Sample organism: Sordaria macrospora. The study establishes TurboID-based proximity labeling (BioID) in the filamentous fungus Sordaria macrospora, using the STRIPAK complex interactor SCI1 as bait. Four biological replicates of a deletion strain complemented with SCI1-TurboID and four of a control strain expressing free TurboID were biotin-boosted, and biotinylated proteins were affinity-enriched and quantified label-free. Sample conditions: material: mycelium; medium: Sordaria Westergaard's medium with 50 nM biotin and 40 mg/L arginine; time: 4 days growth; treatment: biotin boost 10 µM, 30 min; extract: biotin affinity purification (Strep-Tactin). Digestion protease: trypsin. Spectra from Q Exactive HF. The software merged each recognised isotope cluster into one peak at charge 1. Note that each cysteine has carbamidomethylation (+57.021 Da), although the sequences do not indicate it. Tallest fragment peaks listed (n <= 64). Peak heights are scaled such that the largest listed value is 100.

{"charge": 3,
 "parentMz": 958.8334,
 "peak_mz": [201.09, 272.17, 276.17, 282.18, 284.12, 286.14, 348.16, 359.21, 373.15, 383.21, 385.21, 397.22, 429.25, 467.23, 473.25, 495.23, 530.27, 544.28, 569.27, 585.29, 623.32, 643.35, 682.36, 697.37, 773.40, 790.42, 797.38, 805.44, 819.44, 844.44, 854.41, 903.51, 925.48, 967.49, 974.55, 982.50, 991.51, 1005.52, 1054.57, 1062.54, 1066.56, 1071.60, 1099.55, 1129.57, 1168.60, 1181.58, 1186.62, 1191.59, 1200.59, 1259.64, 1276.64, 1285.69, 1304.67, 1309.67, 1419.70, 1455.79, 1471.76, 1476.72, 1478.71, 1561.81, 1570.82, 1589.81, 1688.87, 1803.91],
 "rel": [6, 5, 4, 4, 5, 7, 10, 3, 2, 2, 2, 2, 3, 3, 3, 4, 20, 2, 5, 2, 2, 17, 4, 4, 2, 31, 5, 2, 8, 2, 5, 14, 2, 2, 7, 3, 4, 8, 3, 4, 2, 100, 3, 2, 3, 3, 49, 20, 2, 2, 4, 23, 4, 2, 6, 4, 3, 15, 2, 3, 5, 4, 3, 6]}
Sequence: AEFFKPVWGEIDGLVDPALFIGNSPR
Est. probability: 0.99
Mods: none
Elemental formula: C136H200N32O37
Mass error: +1.1 ppm
Intensity explained: 87%
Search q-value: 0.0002
Precursor neutral mass: 2873.478 Da
Stretches of unproven order: A1-E2, P6-V7, P25-R26
Ion assignments: 272.17 -> y2+ +PR, 359.21 -> y3+ +S, 473.25 -> y4+ +N, 530.27 -> y5+ +G, 643.35 -> y6+ +I, 790.42 -> y7+ +F, 903.51 -> y8+ +L, 974.55 -> y9+ +A, 1071.60 -> y10+ +P, 1186.62 -> y11+ +D, 1285.69 -> y12+ +V, 1455.79 -> y14+ +GL, 1570.82 -> y15+ +D, 201.09 -> b2+ +AE, 348.16 -> b3+ +F, 495.23 -> b4+ +F, 623.32 -> b5+ +K, 819.44 -> b7+ +PV, 1005.52 -> b8+ +W, 1062.54 -> b9+ +G, 1191.59 -> b10+ +E, 1304.67 -> b11+ +I, 1419.70 -> b12+ +D, 1476.72 -> b13+ +G, 1589.81 -> b14+ +L, 1688.87 -> b15+ +V, 1803.91 -> b16+ +D, 773.40 -> y7-NH3+, 1054.57 -> y10-NH3+, 467.23 -> a4+, 1561.81 -> a14+, 276.17 -> int. FK, 282.18 -> int. PAL, 284.12 -> int. DPA, 286.14 -> int. IDG, 373.15 -> int. WGE, 383.21 -> int. PVW, 385.21 -> int. DGLV, 429.25 -> int. PALF, 569.27 -> int. PVWGE, 682.36 -> int. PVWGEI